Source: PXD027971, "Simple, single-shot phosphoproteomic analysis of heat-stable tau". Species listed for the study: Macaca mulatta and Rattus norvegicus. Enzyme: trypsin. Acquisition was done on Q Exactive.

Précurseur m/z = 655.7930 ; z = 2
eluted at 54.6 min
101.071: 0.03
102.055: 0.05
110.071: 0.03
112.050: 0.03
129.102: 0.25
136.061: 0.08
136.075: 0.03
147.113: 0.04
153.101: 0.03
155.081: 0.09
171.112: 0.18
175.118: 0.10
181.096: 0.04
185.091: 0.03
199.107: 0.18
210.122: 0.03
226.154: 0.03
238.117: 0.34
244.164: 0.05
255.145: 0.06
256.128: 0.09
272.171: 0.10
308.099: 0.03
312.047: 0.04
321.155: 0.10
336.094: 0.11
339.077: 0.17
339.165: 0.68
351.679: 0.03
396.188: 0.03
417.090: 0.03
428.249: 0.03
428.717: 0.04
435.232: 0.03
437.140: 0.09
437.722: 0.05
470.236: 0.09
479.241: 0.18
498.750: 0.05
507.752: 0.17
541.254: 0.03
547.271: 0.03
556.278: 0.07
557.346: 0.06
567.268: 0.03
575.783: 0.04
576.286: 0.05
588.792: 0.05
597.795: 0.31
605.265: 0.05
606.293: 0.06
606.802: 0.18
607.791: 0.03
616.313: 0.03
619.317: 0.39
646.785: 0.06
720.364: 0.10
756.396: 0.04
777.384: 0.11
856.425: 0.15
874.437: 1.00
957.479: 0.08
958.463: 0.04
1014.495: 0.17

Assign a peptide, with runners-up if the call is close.
TPGT(ph)PGTPSYPR, 99%

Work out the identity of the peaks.
m/z 175.118: y(1)
m/z 272.171: y(2)
m/z 435.232: y(3)
m/z 619.317: y(5)
m/z 720.364: y(6)
m/z 777.384: y(7)
m/z 874.437: y(8)
m/z 437.722: y(8)^2
m/z 605.265: y(11)^2
m/z 199.107: b(2)
m/z 256.128: b(3)
m/z 437.140: b(4)
m/z 255.145: y(2)-NH3
m/z 351.679: y(6)-H2O^2
m/z 856.425: y(8)-H2O
m/z 428.717: y(8)-H2O^2
m/z 957.479: y(9)-H3PO4
m/z 479.241: y(9)-H3PO4^2
m/z 1014.495: y(10)-H3PO4
m/z 507.752: y(10)-H3PO4^2
m/z 556.278: y(11)-H3PO4^2
m/z 181.096: b(2)-H2O
m/z 238.117: b(3)-H2O
m/z 339.165: b(4)-H3PO4
m/z 171.112: a(2)
m/z 606.802: p-H3PO4^2
m/z 646.785: p-H2O^2
m/z 155.081: internal PG
m/z 185.091: internal PS
m/z 336.094: internal PGT(ph)
m/z 136.075: imm(Y)

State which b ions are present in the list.
b2, b3 and b4.